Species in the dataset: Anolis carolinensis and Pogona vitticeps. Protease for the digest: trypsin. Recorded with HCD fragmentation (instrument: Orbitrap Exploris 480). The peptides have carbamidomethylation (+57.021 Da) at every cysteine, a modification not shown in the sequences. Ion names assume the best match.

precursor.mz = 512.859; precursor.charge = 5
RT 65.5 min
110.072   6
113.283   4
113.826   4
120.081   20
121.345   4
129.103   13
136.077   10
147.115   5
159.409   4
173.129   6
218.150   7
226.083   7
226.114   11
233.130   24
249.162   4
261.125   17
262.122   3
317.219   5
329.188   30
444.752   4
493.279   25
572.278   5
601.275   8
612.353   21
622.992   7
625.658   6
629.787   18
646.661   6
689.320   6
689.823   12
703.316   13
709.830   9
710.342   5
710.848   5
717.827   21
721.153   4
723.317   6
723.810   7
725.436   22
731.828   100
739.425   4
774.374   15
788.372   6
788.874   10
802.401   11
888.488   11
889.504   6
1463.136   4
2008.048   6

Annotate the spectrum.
[(147.115, "y1"), (218.150, "y2"), (317.219, "y3"), (612.353, "y6"), (725.436, "y7"), (888.488, "y8"), (444.752, "y8(2+)"), (493.279, "y9(2+)"), (329.188, "y9(3+)"), (601.275, "b9(2+)"), (629.787, "b10(2+)"), (703.316, "b11(2+)"), (731.828, "b12(2+)"), (788.372, "b13(2+)"), (129.103, "y1-18"), (710.342, "b5-18"), (723.317, "b12-17(2+)"), (233.130, "int(PY-28)"), (261.125, "int(PY)"), (262.122, "int(GFG)"), (110.072, "Imm-H"), (120.081, "Imm-F"), (136.077, "Imm-Y"), (788.874, "b13(2+)+i")]

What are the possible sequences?
NWRDRDQTEGFGIPYITGHVAK (0.90)